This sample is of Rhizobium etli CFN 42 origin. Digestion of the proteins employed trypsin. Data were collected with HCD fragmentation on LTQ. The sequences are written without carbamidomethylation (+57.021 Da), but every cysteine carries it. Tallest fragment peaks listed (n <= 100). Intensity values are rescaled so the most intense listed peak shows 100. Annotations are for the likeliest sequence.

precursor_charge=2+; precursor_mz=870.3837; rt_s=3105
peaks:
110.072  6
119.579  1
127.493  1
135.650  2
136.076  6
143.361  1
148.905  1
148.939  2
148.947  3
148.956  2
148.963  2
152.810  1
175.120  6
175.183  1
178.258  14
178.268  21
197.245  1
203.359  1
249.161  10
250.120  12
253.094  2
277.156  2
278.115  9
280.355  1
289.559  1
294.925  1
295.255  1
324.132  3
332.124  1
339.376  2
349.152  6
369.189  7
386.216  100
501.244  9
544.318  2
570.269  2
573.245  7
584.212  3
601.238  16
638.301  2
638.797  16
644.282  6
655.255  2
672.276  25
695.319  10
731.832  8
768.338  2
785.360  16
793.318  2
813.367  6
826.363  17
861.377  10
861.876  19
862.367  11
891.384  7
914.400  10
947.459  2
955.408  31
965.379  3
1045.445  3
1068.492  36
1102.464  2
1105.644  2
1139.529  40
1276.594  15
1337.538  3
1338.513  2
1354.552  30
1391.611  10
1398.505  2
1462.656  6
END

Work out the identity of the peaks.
{"y1": 175.120, "y3": 386.216, "y4": 501.244, "y5": 638.301, "y6": 695.319, "y7": 826.363, "y8": 955.408, "y9": 1068.492, "y10": 1139.529, "y10²⁺": 570.269, "y11": 1276.594, "y11²⁺": 638.797, "y12": 1391.611, "y13": 1462.656, "y13²⁺": 731.832, "y14²⁺": 813.367, "b2": 278.115, "b3": 349.152, "b5": 601.238, "b6": 672.276, "b7": 785.360, "b8": 914.400, "b9": 1045.445, "b10": 1102.464, "b12": 1354.552, "y3-NH3": 369.189, "b3-NH3": 332.124, "b5-NH3": 584.212, "b6-NH3": 655.255, "b7-NH3": 768.338, "b12-NH3": 1337.538, "a2": 250.120, "a5": 573.245, "a6": 644.282, "parent-H2O²⁺": 861.377, "parent-NH3²⁺": 861.876, "int DH": 253.094, "int ADH": 324.132, "imm. H": 110.072, "imm. Y": 136.076}

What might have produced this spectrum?
NYADHAIEMGHDPNR
Est. probability: 99%
Close rivals: nothing close

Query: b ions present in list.
b2, b3, b5, b6, b7, b8, b9, b10 and b12.

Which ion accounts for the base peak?
The m/z 386.216 peak is y3, meaning the last 3 residues (PNR), charge 1+.